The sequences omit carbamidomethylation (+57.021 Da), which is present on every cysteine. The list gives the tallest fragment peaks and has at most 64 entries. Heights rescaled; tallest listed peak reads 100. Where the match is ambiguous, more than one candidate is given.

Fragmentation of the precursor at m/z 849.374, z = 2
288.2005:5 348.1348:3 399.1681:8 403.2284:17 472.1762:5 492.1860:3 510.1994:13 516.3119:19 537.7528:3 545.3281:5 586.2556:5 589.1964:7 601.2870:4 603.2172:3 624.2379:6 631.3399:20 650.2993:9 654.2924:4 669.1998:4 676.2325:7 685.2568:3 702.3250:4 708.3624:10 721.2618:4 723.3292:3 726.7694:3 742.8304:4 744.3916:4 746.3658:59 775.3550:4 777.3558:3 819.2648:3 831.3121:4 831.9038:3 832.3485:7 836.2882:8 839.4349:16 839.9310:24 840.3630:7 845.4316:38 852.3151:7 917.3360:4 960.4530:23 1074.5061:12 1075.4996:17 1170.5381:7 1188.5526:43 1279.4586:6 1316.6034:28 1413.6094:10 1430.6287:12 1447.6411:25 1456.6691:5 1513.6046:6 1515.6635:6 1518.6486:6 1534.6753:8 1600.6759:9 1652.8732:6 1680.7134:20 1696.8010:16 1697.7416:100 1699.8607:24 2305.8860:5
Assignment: YSMQNNDVDDLDLR, probability 0.99
PTMs: none
Calculated monoisotopic mass: 1696.7363 Da
Matched intensity: 61%
Measured neutral mass: 1696.733 Da
Assigned peaks: y2 (288.2005), y3 (403.2284), y4 (516.3119), y5 (631.3399), y6 (746.3658), y7 (845.4316), y8 (960.4530), y9 (1074.5061), y9 2+ (537.7528), y10 (1188.5526), y11 (1316.6034), y12 (1447.6411), y13 (1534.6753), b4 (510.1994), b5 (624.2379), y10-H2O (1170.5381), y12-NH3 (1430.6287), b4-H2O (492.1860), b6-NH3 (721.2618), b7-NH3 (836.2882), parent-H2O 2+ (840.3630), parent (1697.7416), internal-QNND (472.1762)

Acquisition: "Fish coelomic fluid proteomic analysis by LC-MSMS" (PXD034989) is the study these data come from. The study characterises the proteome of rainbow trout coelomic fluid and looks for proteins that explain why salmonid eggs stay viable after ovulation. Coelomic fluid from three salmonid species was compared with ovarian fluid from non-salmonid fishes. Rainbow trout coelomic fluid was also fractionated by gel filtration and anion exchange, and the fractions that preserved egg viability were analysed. Digested with trypsin. The spectra were recorded on timsTOF Pro.